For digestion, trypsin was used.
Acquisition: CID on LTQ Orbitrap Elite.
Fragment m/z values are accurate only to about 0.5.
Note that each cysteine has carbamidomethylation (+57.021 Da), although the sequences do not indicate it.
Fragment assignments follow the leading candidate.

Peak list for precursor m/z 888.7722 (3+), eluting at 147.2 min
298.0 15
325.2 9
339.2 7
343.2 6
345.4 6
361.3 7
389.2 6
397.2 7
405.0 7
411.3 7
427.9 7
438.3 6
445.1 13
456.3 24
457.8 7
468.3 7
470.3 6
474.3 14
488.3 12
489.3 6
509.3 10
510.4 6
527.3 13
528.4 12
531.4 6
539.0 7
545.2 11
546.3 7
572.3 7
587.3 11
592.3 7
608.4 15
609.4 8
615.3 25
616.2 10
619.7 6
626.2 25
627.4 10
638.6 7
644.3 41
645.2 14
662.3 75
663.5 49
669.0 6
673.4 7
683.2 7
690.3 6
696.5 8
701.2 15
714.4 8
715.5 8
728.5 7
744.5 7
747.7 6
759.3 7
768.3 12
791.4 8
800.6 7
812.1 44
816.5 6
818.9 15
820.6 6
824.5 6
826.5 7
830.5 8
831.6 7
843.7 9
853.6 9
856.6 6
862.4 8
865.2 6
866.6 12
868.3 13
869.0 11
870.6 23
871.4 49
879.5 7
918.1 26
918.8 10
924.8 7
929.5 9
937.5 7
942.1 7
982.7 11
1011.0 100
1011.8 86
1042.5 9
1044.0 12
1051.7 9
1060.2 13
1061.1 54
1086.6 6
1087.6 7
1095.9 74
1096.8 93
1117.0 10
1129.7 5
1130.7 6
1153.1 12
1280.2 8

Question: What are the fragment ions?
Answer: 768.3 = y14++ | 812.1 = y15++ +S | 918.1 = y17++ +VI | 982.7 = y18++ +E | 1011.0 = y19++ +G | 1095.9 = y21++ +AV | 1153.1 = y22++ +I | 474.3 = b5 | 545.2 = b6 +A | 644.3 = b7 +V | 701.2 = b8 +G | 830.5 = b9 +E | 929.5 = b10 +V | 1042.5 = b11 +I | 1129.7 = b12 +S | 1051.7 = y20-H2O++ | 343.2 = b4-H2O | 527.3 = b6-H2O | 626.2 = b7-H2O or y11++ | 645.2 = b7 M+1

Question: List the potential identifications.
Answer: DASSIAVGEVISAVDESVDATRCQGK
Est. probability: 0.99
Other candidates: nothing close

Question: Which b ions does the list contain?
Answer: b5, b6, b7, b8, b9, b10, b11 and b12.

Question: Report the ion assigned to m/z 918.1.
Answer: Peak at m/z 918.1, assigned y17++: the last 17 residues (VISAVDESVDATRCQGK), charge 2+.